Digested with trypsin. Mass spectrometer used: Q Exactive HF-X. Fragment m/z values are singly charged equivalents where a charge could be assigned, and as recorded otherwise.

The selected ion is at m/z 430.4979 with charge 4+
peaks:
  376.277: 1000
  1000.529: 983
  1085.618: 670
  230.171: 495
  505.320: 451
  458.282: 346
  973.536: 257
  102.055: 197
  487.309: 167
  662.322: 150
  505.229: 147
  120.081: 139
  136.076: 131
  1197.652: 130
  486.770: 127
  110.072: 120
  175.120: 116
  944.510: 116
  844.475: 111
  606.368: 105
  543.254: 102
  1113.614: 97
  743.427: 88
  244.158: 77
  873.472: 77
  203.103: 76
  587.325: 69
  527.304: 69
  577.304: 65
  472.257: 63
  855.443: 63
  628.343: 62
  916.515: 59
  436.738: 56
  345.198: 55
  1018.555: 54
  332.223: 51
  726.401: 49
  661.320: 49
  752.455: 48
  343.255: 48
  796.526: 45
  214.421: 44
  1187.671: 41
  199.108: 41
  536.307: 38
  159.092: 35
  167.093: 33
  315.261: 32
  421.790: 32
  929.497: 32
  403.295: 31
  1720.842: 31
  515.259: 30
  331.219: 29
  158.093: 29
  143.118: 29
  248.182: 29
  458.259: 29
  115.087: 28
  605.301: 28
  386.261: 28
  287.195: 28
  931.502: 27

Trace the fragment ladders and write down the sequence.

Precursor at m/z 430.4979 and 4+, hence neutral mass 1717.962 Da.

y series, C-terminal residue first, counted from water plus a proton (19.018):
y1 376.277: +357.259 = K(+229.16)
y2 505.320: +129.043 = E
y3 606.368: +101.048 = T
Between the last y ion and the whole peptide (MH+): 1112.60 = an open gap

b ions: N-terminus first, starting mass one proton (1.007):
b1 343.255: +342.248 = L/I with the terminal +229.16
b2 458.282: +115.027 = D
b3 587.325: +129.043 = E
b4 743.427: +156.102 = R
b? 1000.529: +257.102 = perhaps A + W, or C(+57.02) + P, or E + Q (order unknown)
b? 1113.614: +113.085 = L/I
Remaining mass between the last b ion and MH+ - H2O: 587.35 = an open gap

Putting the steps together: (+229.16)-LDER[257.102 Da]LTEK(+229.16). This is not a full sequence. Read L as L or I.

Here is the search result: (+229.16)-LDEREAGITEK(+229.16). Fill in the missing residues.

Gap 257.102 -> EAG (257.101)
Calculated mass 1717.962 Da; observed 1717.962 Da.

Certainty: firm
Peak annotations:
376.277,y1+
505.320,y2+
606.368,y3+
343.255,b1+
458.282,b2+
587.325,b3+
743.427,b4+
436.738,b5++
472.257,b6++
1000.529,b7+
1113.614,b8+
487.309,y2-H2O+
244.158,y2-H2O++
726.401,b4-NH3+
855.443,b5-NH3+
315.261,a1+
1085.618,a8+
102.055,Imm-E
230.171,tag ion